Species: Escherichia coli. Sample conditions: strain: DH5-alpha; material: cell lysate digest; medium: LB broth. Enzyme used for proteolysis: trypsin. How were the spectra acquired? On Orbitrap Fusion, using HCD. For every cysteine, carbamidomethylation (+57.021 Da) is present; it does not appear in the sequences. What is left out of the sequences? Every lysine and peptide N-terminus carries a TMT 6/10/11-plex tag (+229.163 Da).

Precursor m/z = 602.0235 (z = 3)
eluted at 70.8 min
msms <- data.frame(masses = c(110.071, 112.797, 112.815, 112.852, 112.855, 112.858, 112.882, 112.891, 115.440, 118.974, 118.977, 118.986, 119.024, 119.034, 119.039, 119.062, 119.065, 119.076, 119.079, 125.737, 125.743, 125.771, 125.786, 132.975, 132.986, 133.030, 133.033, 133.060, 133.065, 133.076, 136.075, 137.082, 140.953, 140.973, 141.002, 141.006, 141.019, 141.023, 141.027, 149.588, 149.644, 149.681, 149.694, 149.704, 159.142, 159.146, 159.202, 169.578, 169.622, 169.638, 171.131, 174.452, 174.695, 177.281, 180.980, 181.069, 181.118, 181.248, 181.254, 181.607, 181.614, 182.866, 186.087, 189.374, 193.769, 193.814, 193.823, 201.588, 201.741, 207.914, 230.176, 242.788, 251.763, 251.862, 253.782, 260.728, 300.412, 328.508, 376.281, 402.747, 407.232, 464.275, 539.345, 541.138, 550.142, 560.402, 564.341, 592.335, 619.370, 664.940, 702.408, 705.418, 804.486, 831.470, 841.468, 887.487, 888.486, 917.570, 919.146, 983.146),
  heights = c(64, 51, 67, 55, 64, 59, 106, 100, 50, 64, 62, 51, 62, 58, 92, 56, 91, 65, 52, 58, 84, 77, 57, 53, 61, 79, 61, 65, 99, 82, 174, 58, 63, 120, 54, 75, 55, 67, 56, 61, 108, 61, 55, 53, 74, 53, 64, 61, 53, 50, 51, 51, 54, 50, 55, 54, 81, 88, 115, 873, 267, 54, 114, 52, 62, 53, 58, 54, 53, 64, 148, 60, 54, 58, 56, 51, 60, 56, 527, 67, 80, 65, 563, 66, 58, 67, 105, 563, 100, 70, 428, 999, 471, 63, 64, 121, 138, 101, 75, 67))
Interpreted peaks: 136.08 immonium Y, 376.28 y1, 464.28 b2, 539.35 y2, 564.34 a4, 592.34 b4, 702.41 y3, 705.42 b5, 804.49 b6, 887.49 y5, 888.49 y5 13C, 917.57 b7
Interpretation: YAGALVLGQYYK, 99%
Molecular formula: C81[13C]8H136N16[15N]2O21
Share of listed intensity explained: 38%
Bonds covered: 8 of 11
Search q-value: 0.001
Organism: Escherichia coli